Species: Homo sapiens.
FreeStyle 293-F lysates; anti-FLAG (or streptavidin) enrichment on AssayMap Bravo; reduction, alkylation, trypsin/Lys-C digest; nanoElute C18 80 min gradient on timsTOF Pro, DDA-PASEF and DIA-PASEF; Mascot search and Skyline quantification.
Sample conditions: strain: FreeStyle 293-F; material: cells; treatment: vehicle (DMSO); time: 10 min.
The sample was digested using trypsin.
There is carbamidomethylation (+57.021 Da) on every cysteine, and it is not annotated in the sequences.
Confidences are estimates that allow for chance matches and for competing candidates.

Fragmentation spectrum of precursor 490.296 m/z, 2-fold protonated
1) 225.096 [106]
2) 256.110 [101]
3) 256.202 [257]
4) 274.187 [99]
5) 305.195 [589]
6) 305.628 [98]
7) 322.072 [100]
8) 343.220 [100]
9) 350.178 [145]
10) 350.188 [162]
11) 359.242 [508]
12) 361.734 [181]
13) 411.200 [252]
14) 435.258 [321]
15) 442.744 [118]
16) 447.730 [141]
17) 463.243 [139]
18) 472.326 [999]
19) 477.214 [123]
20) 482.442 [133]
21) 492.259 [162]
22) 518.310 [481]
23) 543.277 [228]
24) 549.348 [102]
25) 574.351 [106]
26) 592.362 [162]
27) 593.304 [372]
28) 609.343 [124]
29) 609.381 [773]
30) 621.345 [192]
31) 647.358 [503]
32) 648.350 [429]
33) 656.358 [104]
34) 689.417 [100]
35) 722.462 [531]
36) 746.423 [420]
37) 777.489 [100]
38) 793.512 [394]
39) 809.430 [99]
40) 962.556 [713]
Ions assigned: 305.195 (y5++), 359.242 (y3+), 361.734 (y6++), 472.326 (y4+), 592.362 (y5-NH3+), 609.381 (y5+), 621.345 (b5+), 722.462 (y6+), 793.512 (y7+)
Plausible peptides:
1. WALHILAR 0.99
Molecular formula: C47H74N14O9
Theoretical neutral mass: 978.5763 Da
Explained intensity: 40%
Precursor neutral mass: 978.577 Da